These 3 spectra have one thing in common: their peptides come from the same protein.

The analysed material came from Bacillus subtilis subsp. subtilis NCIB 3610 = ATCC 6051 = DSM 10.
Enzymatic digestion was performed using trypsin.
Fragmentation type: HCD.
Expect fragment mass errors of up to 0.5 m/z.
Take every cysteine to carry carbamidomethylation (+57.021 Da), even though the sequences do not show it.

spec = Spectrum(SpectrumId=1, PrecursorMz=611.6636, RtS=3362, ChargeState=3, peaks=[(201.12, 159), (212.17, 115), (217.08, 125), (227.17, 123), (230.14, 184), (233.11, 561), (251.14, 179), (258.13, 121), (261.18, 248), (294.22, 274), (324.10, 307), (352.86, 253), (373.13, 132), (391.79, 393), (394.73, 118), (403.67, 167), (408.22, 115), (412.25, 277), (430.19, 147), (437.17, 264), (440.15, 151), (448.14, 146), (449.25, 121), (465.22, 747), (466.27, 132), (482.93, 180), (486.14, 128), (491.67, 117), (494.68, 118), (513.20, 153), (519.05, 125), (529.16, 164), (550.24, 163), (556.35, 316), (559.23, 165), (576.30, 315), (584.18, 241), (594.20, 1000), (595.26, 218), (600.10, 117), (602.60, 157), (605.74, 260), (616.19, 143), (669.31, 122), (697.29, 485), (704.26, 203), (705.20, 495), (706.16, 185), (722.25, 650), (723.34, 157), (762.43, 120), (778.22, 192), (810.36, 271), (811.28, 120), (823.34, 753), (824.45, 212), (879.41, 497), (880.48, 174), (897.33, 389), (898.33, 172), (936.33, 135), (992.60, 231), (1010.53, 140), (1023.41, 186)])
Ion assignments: 294.22 -> y2; 408.22 -> y3; 465.22 -> y4; 594.20 -> y5; 722.25 -> y6; 823.34 -> y7; 412.25 -> y7 2+; 936.33 -> y8; 1023.41 -> y9; 261.18 -> b2; 584.18 -> b4; 697.29 -> b5; 810.36 -> b6; 897.33 -> b7; 1010.53 -> b8; 556.35 -> b9 2+; 448.14 -> y4-NH3; 879.41 -> b7-H2O; 440.15 -> b7-H2O 2+; 233.11 -> a2; 669.31 -> a5; 704.26 -> y6-H2O or b12-H2O 2+; 605.74 -> p-H2O 3+; 466.27 -> y4 isotope; 595.26 -> y5 isotope; 723.34 -> y6 isotope; 811.28 -> b6 isotope; 824.45 -> y7 isotope; 880.48 -> b7-H2O isotope; 898.33 -> b7 isotope
Suggested sequence: FLWHLLSLTQEGNFK
Conf.: almost certain
Competing matches: none

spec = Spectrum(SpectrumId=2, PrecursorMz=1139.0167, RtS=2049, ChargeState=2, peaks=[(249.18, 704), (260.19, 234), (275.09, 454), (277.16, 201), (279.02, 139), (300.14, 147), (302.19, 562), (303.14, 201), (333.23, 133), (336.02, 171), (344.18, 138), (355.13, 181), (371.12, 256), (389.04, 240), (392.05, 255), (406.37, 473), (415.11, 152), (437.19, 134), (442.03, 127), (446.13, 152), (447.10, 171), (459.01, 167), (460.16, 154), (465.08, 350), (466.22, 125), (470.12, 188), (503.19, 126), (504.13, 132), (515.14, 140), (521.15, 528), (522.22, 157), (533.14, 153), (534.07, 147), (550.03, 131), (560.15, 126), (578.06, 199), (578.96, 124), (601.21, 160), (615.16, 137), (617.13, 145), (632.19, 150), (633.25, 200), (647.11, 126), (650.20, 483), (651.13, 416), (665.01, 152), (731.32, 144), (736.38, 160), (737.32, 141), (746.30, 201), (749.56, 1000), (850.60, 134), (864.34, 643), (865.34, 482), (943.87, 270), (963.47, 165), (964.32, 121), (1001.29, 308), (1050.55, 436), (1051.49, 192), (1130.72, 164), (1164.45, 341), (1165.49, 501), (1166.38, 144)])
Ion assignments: 275.09 -> y2; 521.15 -> y4; 650.20 -> y5; 864.34 -> y7; 963.47 -> y8; 1050.55 -> y9; 1164.45 -> y10; 1001.29 -> y18 2+; 277.16 -> b2; 392.05 -> b3; 578.06 -> b5; 503.19 -> y4-H2O; 504.13 -> y4-NH3; 632.19 -> y5-H2O; 731.32 -> y6-H2O; 560.15 -> b5-H2O; 647.11 -> b6-H2O; 746.30 -> b7-H2O; 249.18 -> a2; 522.22 -> y4 isotope; 964.32 -> y8 isotope; 1051.49 -> y9 isotope
Suggested sequence: LYDGESVEGYNSVDVEDMKK
Conf.: almost certain
Competing matches: none

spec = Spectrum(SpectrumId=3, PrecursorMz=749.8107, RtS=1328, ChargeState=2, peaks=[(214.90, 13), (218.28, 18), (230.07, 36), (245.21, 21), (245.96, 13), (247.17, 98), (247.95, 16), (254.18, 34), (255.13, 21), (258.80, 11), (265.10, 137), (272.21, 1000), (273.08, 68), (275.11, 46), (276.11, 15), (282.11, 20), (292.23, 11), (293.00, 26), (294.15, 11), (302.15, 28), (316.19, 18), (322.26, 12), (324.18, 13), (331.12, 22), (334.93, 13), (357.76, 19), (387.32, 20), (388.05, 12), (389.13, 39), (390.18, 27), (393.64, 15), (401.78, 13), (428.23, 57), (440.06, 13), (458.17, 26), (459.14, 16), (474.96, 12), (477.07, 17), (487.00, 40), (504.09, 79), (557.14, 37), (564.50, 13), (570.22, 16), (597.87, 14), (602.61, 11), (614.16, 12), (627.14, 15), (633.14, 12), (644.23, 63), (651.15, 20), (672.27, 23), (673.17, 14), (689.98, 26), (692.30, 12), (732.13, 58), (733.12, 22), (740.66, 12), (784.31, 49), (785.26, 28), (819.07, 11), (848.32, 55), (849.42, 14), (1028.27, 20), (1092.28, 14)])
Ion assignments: 272.21 -> y2; 557.14 -> y5; 644.23 -> y6; 848.32 -> y8; 293.00 -> b2; 275.11 -> b2-H2O; 389.13 -> b3-H2O; 504.09 -> b4-H2O; 265.10 -> a2; 849.42 -> y8 isotope
Suggested sequence: EYNDEGM[Oxidation]SGIDPR
Conf.: almost certain
Competing matches: none

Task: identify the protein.
ATP-dependent protease PrkA (prkA, P39134).

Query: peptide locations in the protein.
FLWHLLSLTQEGNFK (263-277), LYDGESVEGYNSVDVEDMKK (380-399), EYNDEGMSGIDPR (400-412).

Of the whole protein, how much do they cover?
Together they cover 48 out of 631 residues (8%).